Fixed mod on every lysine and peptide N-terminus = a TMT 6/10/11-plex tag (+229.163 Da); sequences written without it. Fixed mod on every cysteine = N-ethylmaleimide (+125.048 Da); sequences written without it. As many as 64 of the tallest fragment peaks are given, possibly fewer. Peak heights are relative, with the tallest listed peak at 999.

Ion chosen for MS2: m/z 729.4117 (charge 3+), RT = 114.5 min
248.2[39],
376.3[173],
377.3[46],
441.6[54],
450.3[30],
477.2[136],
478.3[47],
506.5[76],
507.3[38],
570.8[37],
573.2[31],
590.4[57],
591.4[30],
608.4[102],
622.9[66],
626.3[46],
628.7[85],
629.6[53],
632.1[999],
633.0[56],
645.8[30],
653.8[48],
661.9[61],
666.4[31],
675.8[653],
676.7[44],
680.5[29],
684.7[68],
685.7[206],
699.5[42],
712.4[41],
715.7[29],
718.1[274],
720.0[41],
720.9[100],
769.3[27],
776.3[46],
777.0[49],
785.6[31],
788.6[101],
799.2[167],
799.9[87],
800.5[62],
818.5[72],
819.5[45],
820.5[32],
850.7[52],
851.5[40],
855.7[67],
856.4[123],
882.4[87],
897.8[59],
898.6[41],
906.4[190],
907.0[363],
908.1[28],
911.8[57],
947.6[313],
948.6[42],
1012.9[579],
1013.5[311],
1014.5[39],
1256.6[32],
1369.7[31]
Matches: {"VVNEINIEDLCLTK": 0.90}
Mods: only the fixed ones | Precursor error: +2.9 ppm | Protein match: CDGSH iron-sulfur domain-containing protein 2 (Cisd2, Q9CQB5) | Organism: Mus musculus | Order not fixed by the main ion series: V1-I7
What each peak is:
248.2[39] (unassigned),
376.3[173] (y1),
377.3[46] (y1 iso1),
441.6[54] (unassigned),
450.3[30] (unassigned),
477.2[136] (y2),
478.3[47] (y2 iso1),
506.5[76] (b7^2+),
507.3[38] (unassigned),
570.8[37] (b8^2+),
573.2[31] (unassigned),
590.4[57] (y3),
591.4[30] (unassigned),
608.4[102] (unassigned),
622.9[66] (unassigned),
626.3[46] (unassigned),
628.7[85] (b9^2+),
629.6[53] (unassigned),
632.1[999] (unassigned),
633.0[56] (unassigned),
645.8[30] (unassigned),
653.8[48] (unassigned),
661.9[61] (unassigned),
666.4[31] (unassigned),
675.8[653] (b10-H2O^2+),
676.7[44] (unassigned),
680.5[29] (unassigned),
684.7[68] (unassigned),
685.7[206] (unassigned),
699.5[42] (unassigned),
712.4[41] (unassigned),
715.7[29] (unassigned),
718.1[274] (unassigned),
720.0[41] (unassigned),
720.9[100] (unassigned),
769.3[27] (unassigned),
776.3[46] (unassigned),
777.0[49] (unassigned),
785.6[31] (unassigned),
788.6[101] (unassigned),
799.2[167] (b11^2+),
799.9[87] (unassigned),
800.5[62] (y4-H2O),
818.5[72] (y4),
819.5[45] (y4 iso1),
820.5[32] (unassigned),
850.7[52] (unassigned),
851.5[40] (unassigned),
855.7[67] (unassigned),
856.4[123] (unassigned),
882.4[87] (unassigned),
897.8[59] (unassigned),
898.6[41] (unassigned),
906.4[190] (b13^2+),
907.0[363] (unassigned),
908.1[28] (unassigned),
911.8[57] (unassigned),
947.6[313] (unassigned),
948.6[42] (unassigned),
1012.9[579] (unassigned),
1013.5[311] (unassigned),
1014.5[39] (unassigned),
1256.6[32] (unassigned),
1369.7[31] (unassigned)

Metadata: This sample is of Mus musculus origin. Protein digestion was performed with trypsin. Instrument: LTQ Orbitrap Velos; fragmentation: CID. Fragment m/z values are accurate only to about 0.5.